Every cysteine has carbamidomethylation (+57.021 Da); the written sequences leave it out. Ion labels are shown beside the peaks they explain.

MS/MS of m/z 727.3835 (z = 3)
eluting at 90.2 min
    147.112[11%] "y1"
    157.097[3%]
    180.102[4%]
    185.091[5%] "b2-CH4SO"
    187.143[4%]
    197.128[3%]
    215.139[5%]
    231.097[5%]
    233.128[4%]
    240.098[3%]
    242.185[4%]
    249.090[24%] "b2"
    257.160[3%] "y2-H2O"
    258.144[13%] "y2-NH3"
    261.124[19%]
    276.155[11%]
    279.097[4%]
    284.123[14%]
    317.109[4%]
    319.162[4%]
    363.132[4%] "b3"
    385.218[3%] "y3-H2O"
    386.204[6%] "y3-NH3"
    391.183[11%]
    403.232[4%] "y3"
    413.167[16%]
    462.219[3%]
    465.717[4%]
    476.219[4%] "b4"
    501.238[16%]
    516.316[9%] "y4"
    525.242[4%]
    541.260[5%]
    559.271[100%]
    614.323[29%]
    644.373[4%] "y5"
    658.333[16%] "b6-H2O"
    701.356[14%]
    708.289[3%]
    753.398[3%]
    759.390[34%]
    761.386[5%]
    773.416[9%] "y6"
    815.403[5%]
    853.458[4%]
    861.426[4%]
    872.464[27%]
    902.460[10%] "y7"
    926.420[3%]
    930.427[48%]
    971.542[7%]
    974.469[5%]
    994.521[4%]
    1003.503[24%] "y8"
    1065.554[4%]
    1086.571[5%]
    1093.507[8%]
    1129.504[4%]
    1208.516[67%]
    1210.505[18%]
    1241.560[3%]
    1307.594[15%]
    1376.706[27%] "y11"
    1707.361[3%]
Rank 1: M[Oxidation]TNLSLKPYLTEEQIQQK
Assignment confidence: tentative, 50%
Other candidates: M[Oxidation]TNLSLKPYITEEQIQQK (tentative, 50%)
The sequence fits with Ile and with Leu.
Precursor neutral mass: 2179.129 Da
Looks chimeric with: RNTELSNDYDVLTVPADEK, 3+, precursor 727.02. Ions: y2 276.155, y3 391.183, y4 462.219, b4 501.238, y5 559.271, b5 614.323, b6 701.356, y7 759.390, b7 815.403, b8 930.427, y9 971.542, y10 1086.571, b10 1208.516, b11 1307.594

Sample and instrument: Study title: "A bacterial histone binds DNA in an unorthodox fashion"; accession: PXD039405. Recorded for this sample: organism: Bdellovibrio bacteriovorus; material: cells; extract: whole cell extract; method: Q Exactive, HCD, 120 min gradient. Digested with trypsin. Fragmentation used: HCD.